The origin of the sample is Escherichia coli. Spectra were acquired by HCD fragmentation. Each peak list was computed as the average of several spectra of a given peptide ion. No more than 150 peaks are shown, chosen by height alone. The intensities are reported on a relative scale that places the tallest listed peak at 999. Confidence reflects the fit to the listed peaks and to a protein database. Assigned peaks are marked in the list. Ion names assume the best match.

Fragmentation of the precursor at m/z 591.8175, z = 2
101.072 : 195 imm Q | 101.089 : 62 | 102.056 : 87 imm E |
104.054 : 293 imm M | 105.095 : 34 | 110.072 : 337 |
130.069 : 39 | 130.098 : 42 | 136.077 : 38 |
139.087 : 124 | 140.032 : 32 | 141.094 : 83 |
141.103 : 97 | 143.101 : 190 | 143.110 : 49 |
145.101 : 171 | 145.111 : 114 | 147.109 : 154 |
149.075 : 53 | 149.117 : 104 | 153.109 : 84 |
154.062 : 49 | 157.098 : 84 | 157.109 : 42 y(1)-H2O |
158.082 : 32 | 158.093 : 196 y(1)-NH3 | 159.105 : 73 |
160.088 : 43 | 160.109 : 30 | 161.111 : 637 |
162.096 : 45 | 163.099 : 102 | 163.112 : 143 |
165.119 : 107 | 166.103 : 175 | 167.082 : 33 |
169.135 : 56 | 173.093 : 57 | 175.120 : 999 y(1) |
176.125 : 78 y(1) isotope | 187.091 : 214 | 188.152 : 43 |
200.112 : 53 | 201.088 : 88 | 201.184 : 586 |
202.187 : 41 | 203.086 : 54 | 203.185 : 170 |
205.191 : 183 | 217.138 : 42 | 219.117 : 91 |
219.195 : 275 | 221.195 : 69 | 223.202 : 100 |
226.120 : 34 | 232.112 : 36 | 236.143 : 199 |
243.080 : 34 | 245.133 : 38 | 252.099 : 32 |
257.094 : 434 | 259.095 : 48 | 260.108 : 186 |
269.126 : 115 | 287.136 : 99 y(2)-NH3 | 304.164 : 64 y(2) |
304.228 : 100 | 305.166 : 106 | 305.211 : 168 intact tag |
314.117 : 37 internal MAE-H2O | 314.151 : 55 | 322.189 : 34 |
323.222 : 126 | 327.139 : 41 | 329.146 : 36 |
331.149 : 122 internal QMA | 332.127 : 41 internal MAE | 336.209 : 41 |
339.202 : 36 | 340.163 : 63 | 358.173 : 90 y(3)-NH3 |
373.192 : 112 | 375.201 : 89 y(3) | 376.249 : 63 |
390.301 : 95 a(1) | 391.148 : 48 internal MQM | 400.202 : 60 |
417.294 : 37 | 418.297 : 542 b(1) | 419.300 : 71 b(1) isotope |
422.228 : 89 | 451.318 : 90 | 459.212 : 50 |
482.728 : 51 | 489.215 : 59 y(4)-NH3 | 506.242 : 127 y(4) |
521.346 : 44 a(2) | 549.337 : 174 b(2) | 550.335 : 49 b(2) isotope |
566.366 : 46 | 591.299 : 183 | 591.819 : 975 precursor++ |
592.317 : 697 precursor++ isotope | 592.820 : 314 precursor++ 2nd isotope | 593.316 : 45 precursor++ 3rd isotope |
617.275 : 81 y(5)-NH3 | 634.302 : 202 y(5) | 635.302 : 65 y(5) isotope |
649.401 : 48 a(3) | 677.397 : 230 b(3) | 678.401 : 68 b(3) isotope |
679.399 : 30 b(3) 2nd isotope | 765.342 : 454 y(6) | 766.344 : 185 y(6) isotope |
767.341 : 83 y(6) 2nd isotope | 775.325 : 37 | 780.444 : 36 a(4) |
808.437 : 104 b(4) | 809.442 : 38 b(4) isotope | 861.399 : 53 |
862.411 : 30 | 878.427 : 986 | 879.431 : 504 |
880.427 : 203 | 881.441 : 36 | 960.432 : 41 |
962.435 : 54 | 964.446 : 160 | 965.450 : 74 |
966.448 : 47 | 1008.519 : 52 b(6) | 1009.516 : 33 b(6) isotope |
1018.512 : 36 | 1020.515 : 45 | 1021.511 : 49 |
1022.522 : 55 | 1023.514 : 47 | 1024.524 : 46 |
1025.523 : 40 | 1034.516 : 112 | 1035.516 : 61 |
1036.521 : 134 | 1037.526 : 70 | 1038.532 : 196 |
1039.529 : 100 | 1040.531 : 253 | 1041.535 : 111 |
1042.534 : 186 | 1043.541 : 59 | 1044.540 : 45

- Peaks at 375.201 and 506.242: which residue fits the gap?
  The gap equals 131.041 and corresponds to methionine (M), which has a residue mass of 131.040.

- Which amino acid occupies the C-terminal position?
  Arginine, symbol R.

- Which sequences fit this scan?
  [+304.2054]-LMQMAER [confident]

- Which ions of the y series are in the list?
  y1, y2, y3, y4, y5 and y6.

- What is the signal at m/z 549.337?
  m/z 549.337 is labelled b(2), which refers to the first 2 residues (LM), charge 1+.

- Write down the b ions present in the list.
  b1, b2, b3, b4 and b6.

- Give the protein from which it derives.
  Acetyl-coenzyme A carboxylase carboxyl transferase subunit alpha (accA, P0ABD5), residues 146 to 152.